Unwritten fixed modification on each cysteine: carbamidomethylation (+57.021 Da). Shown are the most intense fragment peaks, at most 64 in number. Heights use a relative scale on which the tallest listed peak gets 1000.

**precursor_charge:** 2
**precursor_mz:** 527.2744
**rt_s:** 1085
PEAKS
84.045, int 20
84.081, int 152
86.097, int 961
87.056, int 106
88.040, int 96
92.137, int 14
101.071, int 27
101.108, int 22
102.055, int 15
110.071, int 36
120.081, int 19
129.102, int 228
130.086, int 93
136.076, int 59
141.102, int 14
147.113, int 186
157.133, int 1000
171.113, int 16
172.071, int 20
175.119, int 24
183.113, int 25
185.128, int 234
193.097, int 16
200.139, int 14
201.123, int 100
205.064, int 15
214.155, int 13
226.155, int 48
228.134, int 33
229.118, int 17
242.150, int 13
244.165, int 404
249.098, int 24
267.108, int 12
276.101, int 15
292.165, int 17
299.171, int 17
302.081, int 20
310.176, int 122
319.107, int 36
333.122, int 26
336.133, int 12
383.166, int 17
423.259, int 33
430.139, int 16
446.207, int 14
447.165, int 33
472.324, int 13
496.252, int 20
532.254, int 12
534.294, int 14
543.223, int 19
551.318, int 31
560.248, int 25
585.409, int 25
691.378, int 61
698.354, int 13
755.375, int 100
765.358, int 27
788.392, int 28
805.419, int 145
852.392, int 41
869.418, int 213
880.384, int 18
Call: ALNGM[Oxidation]QIYK [99%]
Mods: oxidation on M5; Monoisotopic mass: 1052.5325 Da; Error: +1.7 ppm; Explained intensity: 78%; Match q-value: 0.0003; Species: Tepidanaerobacter acetatoxydans
Ion assignments:
imm Q-NH3	84.045
imm K-NH3	84.081
imm L/I	86.097
imm N	87.056
imm Q	101.071
imm K	101.108
y1-H2O	129.102
y1-NH3	130.086
imm Y	136.076
y1	147.113
a2	157.133
int(NG)	172.071
b2	185.128
int(LN-CO)	200.139
int(GM[Oxidation])	205.064
int(QI-CO)	214.155
int(LN)	228.134
int(QI)	242.150
int(M[Oxidation]Q)	276.101
y2-H2O	292.165
b3	299.171
y2	310.176
int(NGM[Oxidation])	319.107
int(GM[Oxidation]Q)	333.122
y3	423.259
int(GM[Oxidation]QI)	446.207
int(NGM[Oxidation]Q)	447.165
y4-NH3	534.294
y4	551.318
y6-CH4SO	691.378
y5	698.354
y6	755.375
y7-CH4SO	805.419
y7-NH3	852.392
y7	869.418

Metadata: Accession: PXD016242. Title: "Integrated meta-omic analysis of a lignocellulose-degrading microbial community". Recorded for this sample: organism: SEM1b microbial consortium (Ruminiclostridium thermocellum, Coprothermobacter proteolyticus, Methanothermobacter thermautotrophicus and others); material: cells from culture; medium: spruce cellulose medium; time: 23 h. The proteins had been digested by trypsin. The peptide ions were fragmented by HCD; the mass spectrometer was Q Exactive.